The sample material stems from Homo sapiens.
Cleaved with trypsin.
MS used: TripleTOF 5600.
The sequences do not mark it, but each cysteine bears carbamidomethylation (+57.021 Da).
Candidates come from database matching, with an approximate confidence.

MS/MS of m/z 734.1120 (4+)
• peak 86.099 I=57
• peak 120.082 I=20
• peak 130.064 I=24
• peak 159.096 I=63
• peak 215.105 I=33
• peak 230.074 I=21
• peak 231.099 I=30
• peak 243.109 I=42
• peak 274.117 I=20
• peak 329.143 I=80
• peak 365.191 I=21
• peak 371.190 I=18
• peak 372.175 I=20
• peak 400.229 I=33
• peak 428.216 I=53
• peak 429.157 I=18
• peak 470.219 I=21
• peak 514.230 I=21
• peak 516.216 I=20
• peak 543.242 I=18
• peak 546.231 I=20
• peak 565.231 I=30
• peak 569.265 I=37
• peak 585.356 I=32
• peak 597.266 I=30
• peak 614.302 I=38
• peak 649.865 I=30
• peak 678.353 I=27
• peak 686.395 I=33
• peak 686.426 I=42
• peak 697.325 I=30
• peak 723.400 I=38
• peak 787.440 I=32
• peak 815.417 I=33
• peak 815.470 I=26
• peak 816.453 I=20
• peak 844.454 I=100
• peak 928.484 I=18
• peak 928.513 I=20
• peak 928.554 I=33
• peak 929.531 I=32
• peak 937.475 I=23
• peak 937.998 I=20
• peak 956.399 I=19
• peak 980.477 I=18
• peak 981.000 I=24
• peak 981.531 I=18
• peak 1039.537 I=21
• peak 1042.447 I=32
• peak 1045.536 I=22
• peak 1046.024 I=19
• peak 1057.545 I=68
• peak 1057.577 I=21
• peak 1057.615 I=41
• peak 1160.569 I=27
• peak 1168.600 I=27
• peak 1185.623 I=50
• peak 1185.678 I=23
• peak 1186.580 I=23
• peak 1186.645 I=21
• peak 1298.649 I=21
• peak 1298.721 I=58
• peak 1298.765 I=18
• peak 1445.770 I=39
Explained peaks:
y5	585.356
y6	686.395
y8	928.513
y9	1057.577
y10	1185.623
y11	1298.721
y11²⁺	649.865
y12	1445.770
y12²⁺	723.400
y13²⁺	787.440
y14²⁺	844.454
y15²⁺	937.475
y16²⁺	981.000
y17²⁺	1045.536
y19²⁺	1160.569
b2	215.105
b3	329.143
b4	428.216
b5	614.302
y9-H2O	1039.537
y10-NH3	1168.600
y15-H2O²⁺	928.484
b5-NH3	597.266
b6-H2O	697.325
b8-NH3	956.399
b9-H2O	1042.447
int. TE	231.099
int. NQ	243.109
Imm-L/I	86.099
Imm-F	120.082
Imm-W	159.096
Possible identities:
1) VDNVWTEESWNQFLQELETGQRPK | 0.99
Calculated monoisotopic mass: 2932.3992 Da | Error: +6.7 ppm | Bonds covered: 16 of 23 | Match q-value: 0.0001 | Protein match: Vinexin (SORBS3, O60504) | Protein positions: 233-256 | Precursor neutral mass: 2932.419 Da | Order not shown by the fragments: V1-D2, T6-E7, L17-E18, G20-K24